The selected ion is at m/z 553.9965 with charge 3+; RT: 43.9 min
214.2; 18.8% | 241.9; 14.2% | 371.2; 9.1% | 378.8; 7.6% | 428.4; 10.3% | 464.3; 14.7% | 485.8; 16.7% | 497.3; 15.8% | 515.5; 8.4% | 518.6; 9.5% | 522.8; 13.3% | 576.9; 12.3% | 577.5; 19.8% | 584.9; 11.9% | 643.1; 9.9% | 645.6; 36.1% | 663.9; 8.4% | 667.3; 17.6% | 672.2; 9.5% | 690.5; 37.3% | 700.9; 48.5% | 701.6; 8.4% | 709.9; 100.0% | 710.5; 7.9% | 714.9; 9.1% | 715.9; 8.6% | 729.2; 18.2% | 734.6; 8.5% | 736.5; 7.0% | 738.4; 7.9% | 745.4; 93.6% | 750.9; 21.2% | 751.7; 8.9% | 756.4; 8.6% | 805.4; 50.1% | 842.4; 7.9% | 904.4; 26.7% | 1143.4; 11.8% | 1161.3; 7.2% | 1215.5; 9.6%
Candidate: [Carbamidomethyl]-LAEKEKVDLLFLGK [0.80] / another sequence or form [0.20]
Measured neutral mass: 1658.968 Da
Ion assignments: 464.3 y(4) | 577.5 y(5) | 690.5 y(6) | 805.4 y(7) | 904.4 y(8) | 645.6 y(11)^2+ | 709.9 y(12)^2+ | 745.4 y(13)^2+ | 497.3 y(13)^3+ | 371.2 b(3) | 756.4 b(6) | 378.8 b(6)^2+ | 428.4 b(7)^2+ | 485.8 b(8)^2+ | 672.2 b(11)^2+ | 729.2 b(12)^2+ | 700.9 y(12)-H2O^2+ | 736.5 y(13)-H2O^2+ | 738.4 b(6)-H2O | 214.2 a(2) | 663.9 b(11)-NH3^2+ or b(11)-H2O^2+

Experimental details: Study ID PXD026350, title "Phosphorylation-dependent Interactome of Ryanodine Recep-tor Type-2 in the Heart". Material from Mus musculus was analysed. Conditions of this sample: material: heart ventricle lysate. Digestion: trypsin. Instrument: LTQ Orbitrap Discovery; fragmentation: CID. MS2 resolution: low (0.5 m/z tolerance).